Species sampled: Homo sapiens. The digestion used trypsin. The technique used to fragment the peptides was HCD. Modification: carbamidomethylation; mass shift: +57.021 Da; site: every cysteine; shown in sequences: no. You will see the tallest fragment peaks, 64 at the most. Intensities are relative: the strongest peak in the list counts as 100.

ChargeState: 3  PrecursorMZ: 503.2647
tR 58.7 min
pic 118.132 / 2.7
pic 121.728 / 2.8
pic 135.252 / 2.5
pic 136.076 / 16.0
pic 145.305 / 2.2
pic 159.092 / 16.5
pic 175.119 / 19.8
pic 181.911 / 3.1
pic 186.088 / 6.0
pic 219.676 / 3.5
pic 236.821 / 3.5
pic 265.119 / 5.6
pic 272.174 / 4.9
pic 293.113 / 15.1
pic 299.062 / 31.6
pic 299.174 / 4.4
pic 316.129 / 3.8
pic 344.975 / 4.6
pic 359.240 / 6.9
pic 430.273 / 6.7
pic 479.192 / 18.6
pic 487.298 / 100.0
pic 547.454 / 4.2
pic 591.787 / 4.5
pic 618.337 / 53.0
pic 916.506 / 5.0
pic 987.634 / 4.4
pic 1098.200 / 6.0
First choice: YEWIGQLMGAALR (prob. 0.99)
Calculated monoisotopic mass: 1506.7653 Da
Precursor mass error: +4.6 ppm
Protein: E3 ubiquitin-protein ligase HECTD3 (HECTD3, Q5T447)
Precursor neutral mass: 1506.772 Da
Annotated peaks:
- 136.076: Y immonium
- 159.092: W immonium
- 175.119: y1
- 186.088: GQ internal
- 265.119: a2
- 293.113: b2
- 299.174: IGQ internal
- 316.129: EW internal
- 359.240: y3
- 430.273: y4
- 479.192: b3
- 487.298: y5
- 618.337: y6
- 916.506: y9